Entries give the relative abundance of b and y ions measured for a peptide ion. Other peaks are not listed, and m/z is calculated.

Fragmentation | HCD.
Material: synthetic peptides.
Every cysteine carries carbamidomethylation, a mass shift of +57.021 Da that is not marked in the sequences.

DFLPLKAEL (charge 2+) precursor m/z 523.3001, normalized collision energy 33
    mass=132.102;height=20.6 "y1"
    mass=263.103;height=94.1 "b2"
    mass=335.710;height=29.1 "y6++"
    mass=376.187;height=8.3 "b3"
    mass=460.277;height=19.3 "y4"
    mass=473.239;height=0.7 "b4"
    mass=573.361;height=6.6 "y5"
    mass=670.413;height=100.0 "y6"
    mass=783.497;height=10.5 "y7"
    mass=785.456;height=2.0 "b7"
    mass=914.498;height=5.3 "b8"

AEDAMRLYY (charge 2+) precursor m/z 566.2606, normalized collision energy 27
    mass=182.081;height=53.6 "y1"
    mass=201.087;height=34.2 "b2"
    mass=316.114;height=15.7 "b3"
    mass=337.650;height=2.2 "b6++"
    mass=345.145;height=10.4 "y2"
    mass=387.151;height=4.1 "b4"
    mass=394.192;height=2.5 "b7++"
    mass=475.724;height=0.9 "b8++"
    mass=614.330;height=8.8 "y4"
    mass=674.293;height=10.6 "b6"
    mass=745.370;height=22.0 "y5"
    mass=787.377;height=24.8 "b7"
    mass=816.407;height=23.9 "y6"
    mass=931.434;height=100.0 "y7"
    mass=950.440;height=35.1 "b8"
    mass=1060.477;height=5.1 "y8"

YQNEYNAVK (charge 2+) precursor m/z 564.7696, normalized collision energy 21
    mass=147.113;height=7.9 "y1"
    mass=246.181;height=2.6 "y2"
    mass=292.129;height=54.0 "b2"
    mass=317.218;height=3.0 "y3"
    mass=406.172;height=4.4 "b3"
    mass=431.261;height=3.8 "y4"
    mass=483.238;height=12.4 "y8++"
    mass=535.215;height=4.5 "b4"
    mass=594.325;height=10.7 "y5"
    mass=698.278;height=1.5 "b5"
    mass=723.367;height=10.9 "y6"
    mass=837.410;height=100.0 "y7"
    mass=883.358;height=1.6 "b7"
    mass=965.469;height=5.9 "y8"
    mass=982.427;height=3.1 "b8"

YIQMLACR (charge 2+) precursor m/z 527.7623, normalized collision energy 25
    mass=175.119;height=2.3 "y1"
    mass=260.139;height=2.7 "y4++"
    mass=277.155;height=25.5 "b2"
    mass=335.150;height=7.2 "y2"
    mass=389.689;height=16.5 "y6++"
    mass=405.213;height=23.3 "b3"
    mass=406.187;height=25.2 "y3"
    mass=446.231;height=4.3 "y7++"
    mass=519.271;height=26.2 "y4"
    mass=536.254;height=5.7 "b4"
    mass=649.338;height=2.1 "b5"
    mass=650.311;height=48.3 "y5"
    mass=720.375;height=0.6 "b6"
    mass=778.370;height=100.0 "y6"
    mass=891.454;height=4.5 "y7"

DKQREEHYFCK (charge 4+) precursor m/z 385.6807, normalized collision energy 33
    mass=147.113;height=100.0 "y1"
    mass=244.129;height=9.9 "b2"
    mass=307.143;height=87.8 "y2"
    mass=308.483;height=8.3 "b7+++"
    mass=309.141;height=31.4 "y4++"
    mass=377.671;height=12.4 "y5++"
    mass=393.691;height=14.4 "b6++"
    mass=432.865;height=49.0 "y9+++"
    mass=454.212;height=93.2 "y3"
    mass=462.220;height=96.5 "b7++"
    mass=475.563;height=13.3 "y10+++"
    mass=543.752;height=30.6 "b8++"
    mass=617.275;height=35.4 "y4"
    mass=617.286;height=35.4 "b9++"

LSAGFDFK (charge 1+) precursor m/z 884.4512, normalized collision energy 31
    mass=294.181;height=76.9 "y2"
    mass=409.208;height=64.1 "y3"
    mass=556.277;height=28.4 "y4"
    mass=591.277;height=100.0 "b6"
    mass=613.298;height=63.4 "y5"
    mass=684.335;height=86.0 "y6"
    mass=738.346;height=18.3 "b7"
    mass=771.367;height=34.1 "y7"

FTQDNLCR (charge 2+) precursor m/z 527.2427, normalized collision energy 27
    mass=175.119;height=10.4 "y1"
    mass=249.123;height=33.9 "b2"
    mass=281.642;height=0.5 "y4++"
    mass=335.150;height=22.9 "y2"
    mass=403.185;height=24.2 "y6++"
    mass=448.234;height=11.7 "y3"
    mass=453.709;height=27.8 "y7++"
    mass=492.209;height=3.5 "b4"
    mass=562.277;height=24.3 "y4"
    mass=606.252;height=1.1 "b5"
    mass=677.304;height=65.9 "y5"
    mass=719.336;height=1.2 "b6"
    mass=805.362;height=100.0 "y6"
    mass=879.367;height=0.5 "b7"
    mass=906.410;height=25.0 "y7"

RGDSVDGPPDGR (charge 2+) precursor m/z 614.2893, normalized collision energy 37
    mass=175.119;height=7.5 "y1"
    mass=214.130;height=2.8 "b2"
    mass=232.140;height=100.0 "y2"
    mass=315.646;height=1.9 "b6++"
    mass=329.157;height=22.0 "b3"
    mass=344.156;height=0.8 "b7++"
    mass=347.167;height=2.0 "y3"
    mass=392.683;height=0.7 "b8++"
    mass=416.189;height=2.8 "b4"
    mass=441.209;height=0.4 "b9++"
    mass=444.220;height=1.7 "y4"
    mass=515.257;height=5.4 "b5"
    mass=541.273;height=7.5 "y5"
    mass=598.294;height=71.8 "y6"
    mass=630.284;height=74.1 "b6"
    mass=687.306;height=22.4 "b7"
    mass=713.321;height=3.3 "y7"
    mass=784.358;height=1.7 "b8"
    mass=812.390;height=1.3 "y8"
    mass=881.411;height=1.4 "b9"
    mass=899.422;height=9.8 "y9"
    mass=996.438;height=31.6 "b10"
    mass=1014.449;height=1.0 "y10"
    mass=1053.460;height=2.0 "b11"
    mass=1071.470;height=5.8 "y11"

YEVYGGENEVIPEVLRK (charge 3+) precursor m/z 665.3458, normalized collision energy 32
    mass=293.113;height=59.3 "b2"
    mass=303.214;height=2.0 "y2"
    mass=371.235;height=18.3 "y6++"
    mass=392.182;height=9.5 "b3"
    mass=416.298;height=3.1 "y3"
    mass=427.777;height=0.9 "y7++"
    mass=515.366;height=7.1 "y4"
    mass=555.245;height=2.1 "b4"
    mass=598.854;height=1.8 "y10++"
    mass=644.409;height=4.0 "y5"
    mass=691.886;height=2.8 "y12++"
    mass=720.396;height=12.5 "y13++"
    mass=741.462;height=100.0 "y6"
    mass=798.330;height=1.9 "b7"
    mass=801.928;height=17.2 "y14++"
    mass=851.462;height=11.6 "y15++"
    mass=854.546;height=26.1 "y7"
    mass=912.373;height=2.3 "b8"
    mass=915.983;height=2.2 "y16++"
    mass=953.614;height=12.3 "y8"
    mass=1041.416;height=8.9 "b9"
    mass=1082.657;height=4.6 "y9"
    mass=1140.484;height=2.3 "b10"
    mass=1196.700;height=4.5 "y10"
    mass=1439.785;height=1.7 "y13"

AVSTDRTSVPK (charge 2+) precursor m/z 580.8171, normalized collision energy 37
    mass=147.113;height=23.3 "y1"
    mass=171.113;height=16.4 "b2"
    mass=244.166;height=100.0 "y2"
    mass=258.145;height=1.9 "b3"
    mass=343.234;height=2.1 "y3"
    mass=344.211;height=0.7 "y6++"
    mass=409.704;height=0.8 "b8++"
    mass=430.266;height=0.4 "y4"
    mass=452.248;height=0.8 "y8++"
    mass=474.219;height=0.4 "b5"
    mass=495.764;height=4.7 "y9++"
    mass=531.314;height=0.8 "y5"
    mass=545.299;height=3.0 "y10++"
    mass=630.321;height=4.3 "b6"
    mass=687.415;height=4.3 "y6"
    mass=731.368;height=2.0 "b7"
    mass=802.442;height=2.6 "y7"
    mass=818.400;height=30.3 "b8"
    mass=903.489;height=5.9 "y8"
    mass=917.469;height=50.0 "b9"
    mass=990.521;height=35.5 "y9"
    mass=1089.590;height=0.8 "y10"

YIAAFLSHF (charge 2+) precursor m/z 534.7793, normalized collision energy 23
    mass=166.086;height=1.6 "y1"
    mass=277.155;height=37.7 "b2"
    mass=303.145;height=2.9 "y2"
    mass=325.668;height=0.5 "y5++"
    mass=348.192;height=10.5 "b3"
    mass=390.177;height=4.1 "y3"
    mass=396.706;height=1.1 "y7++"
    mass=419.229;height=4.3 "b4"
    mass=452.240;height=1.0 "b8++"
    mass=503.261;height=6.0 "y4"
    mass=566.297;height=2.0 "b5"
    mass=650.330;height=13.7 "y5"
    mass=679.381;height=0.7 "b6"
    mass=721.367;height=14.6 "y6"
    mass=766.413;height=0.3 "b7"
    mass=792.404;height=100.0 "y7"
    mass=903.472;height=0.9 "b8"
    mass=905.488;height=4.0 "y8"